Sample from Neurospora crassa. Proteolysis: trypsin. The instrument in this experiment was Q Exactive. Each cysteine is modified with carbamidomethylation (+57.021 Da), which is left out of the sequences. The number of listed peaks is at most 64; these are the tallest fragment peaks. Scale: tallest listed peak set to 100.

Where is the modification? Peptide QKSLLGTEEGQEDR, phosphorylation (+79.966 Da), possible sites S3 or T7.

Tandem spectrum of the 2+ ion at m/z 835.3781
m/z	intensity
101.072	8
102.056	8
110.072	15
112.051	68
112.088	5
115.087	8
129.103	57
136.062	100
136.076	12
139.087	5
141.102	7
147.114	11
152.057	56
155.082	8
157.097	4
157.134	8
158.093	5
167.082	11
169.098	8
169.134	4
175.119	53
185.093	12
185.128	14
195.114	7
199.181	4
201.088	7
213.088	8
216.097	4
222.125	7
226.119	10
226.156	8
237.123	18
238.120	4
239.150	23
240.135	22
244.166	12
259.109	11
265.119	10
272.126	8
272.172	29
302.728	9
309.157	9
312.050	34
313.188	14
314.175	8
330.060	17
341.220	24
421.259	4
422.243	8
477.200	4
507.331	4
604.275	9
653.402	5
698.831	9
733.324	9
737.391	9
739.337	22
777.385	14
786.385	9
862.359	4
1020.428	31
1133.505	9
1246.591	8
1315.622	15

The peptide is QKS[Phospho]LLGTEEGQEDR; the site is S3. The fragment evidence, y9+ at 1020.428, y10+ at 1133.505 and y11+ at 1246.591, agrees with S3 but not with T7.

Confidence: near certain
Interpreted peaks: 101.072 = a1+ | 102.056 = imm(E) | 112.088 = imm(R-NH3) | 158.093 = y1-NH3+ | 175.119 = y1+ | 239.150 = b2-H2O+ | 240.135 = b2-NH3+ | 604.275 = y5+ | 733.324 = y6+ | 786.385 = parent-H3PO4++ | 862.359 = y7+ | 1020.428 = y9+ | 1133.505 = y10+ | 1246.591 = y11+ | 1315.622 = y12-H3PO4+